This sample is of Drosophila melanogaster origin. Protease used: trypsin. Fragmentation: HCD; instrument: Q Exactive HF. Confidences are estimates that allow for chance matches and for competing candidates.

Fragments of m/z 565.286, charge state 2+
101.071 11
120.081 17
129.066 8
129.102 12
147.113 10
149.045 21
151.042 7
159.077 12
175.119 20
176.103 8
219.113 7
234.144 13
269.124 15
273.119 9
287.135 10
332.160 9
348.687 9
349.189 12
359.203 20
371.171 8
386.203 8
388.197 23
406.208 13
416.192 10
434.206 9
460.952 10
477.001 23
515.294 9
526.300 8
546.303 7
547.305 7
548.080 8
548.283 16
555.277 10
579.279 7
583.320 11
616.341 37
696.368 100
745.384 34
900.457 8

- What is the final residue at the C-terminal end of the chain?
  Lysine, symbol K.

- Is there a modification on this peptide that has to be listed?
  Yes. The peptide carries the following: oxidation on P6.

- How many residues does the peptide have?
  12 residues long.

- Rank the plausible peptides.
  GATGFP(+15.99)GPQGPK (confidence 90%)

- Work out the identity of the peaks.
  147.113 [y1+], 526.300 [y5+], 583.320 [y6+], 696.368 [y7+], 348.687 [y7++], 900.457 [y9+], 129.066 [b2+], 287.135 [b4+], 434.206 [b5+], 129.102 [y1-H2O+], 269.124 [b4-H2O+], 416.192 [b5-H2O+], 101.071 [a2+], 406.208 [a5+], 120.081 [imm. F]

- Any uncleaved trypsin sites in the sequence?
  No site was missed.

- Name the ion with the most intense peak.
  At m/z 696.368: y7+, corresponding to the last 7 residues (PGPQGPK), charge 1+.

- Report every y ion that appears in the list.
  y1, y5, y6, y7 and y9.